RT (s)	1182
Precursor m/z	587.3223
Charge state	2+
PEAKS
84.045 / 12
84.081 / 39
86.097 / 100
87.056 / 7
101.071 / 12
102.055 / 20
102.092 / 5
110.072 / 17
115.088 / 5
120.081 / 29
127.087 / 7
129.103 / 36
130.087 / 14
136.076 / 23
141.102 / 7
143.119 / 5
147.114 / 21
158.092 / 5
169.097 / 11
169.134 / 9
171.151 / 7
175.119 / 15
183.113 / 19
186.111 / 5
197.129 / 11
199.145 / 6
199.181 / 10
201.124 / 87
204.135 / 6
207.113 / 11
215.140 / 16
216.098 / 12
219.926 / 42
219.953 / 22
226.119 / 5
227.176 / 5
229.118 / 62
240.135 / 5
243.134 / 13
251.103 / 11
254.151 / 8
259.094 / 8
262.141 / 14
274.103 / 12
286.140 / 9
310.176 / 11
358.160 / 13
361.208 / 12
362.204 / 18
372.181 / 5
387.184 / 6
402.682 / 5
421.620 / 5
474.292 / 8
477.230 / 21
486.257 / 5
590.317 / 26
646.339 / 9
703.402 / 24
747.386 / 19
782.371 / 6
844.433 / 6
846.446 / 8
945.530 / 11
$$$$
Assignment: EVVVTGDLVDK [very high]
Chemical formula: C51H88N12O19
Theoretical neutral mass: 1172.6289 Da
Matched intensity: 50%
Bond coverage: 8 of 10
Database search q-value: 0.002
Protein: DNA replication licensing factor MCM2 (PF3D7_1417800, Q8ILR7)
Species: Plasmodium falciparum
Observed mass: 1172.630 Da
Peak identities:
imm L/I 86.097
a2 201.124
b2 229.118
imm K-NH3 84.081
y1-H2O 129.103
y1 147.114
a1 102.055
y7 747.386
y2 262.141
y1-NH3 130.087
imm E-H2O 84.045
y3 361.208
internal TGD 274.103
b3-H2O 310.176
y9 945.530
y6 646.339
internal GDL 286.140
y4 474.292
y8 846.446
internal TGDL 387.184
Probably mixed in: VEEIIIDGTGK (2+), giving y2 204.135, b3 358.160, y4 362.204, y5 477.230, y6 590.317, y7 703.402

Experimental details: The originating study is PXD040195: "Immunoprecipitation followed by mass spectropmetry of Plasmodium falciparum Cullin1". organism=Plasmodium falciparum 3D7. Sample details: material: parasite lysate (asexual erythrocytic stages); genotype: GFP-expressing control; treatment: GFP-Trap immunoprecipitation; time: asynchronous culture; medium: RPMI 1640-albumax with human erythrocytes; extract: GFP-Trap eluate, in-gel tryptic digest. Digestion of the proteins employed trypsin. The spectra come from Q Exactive HF, and fragmentation was by HCD.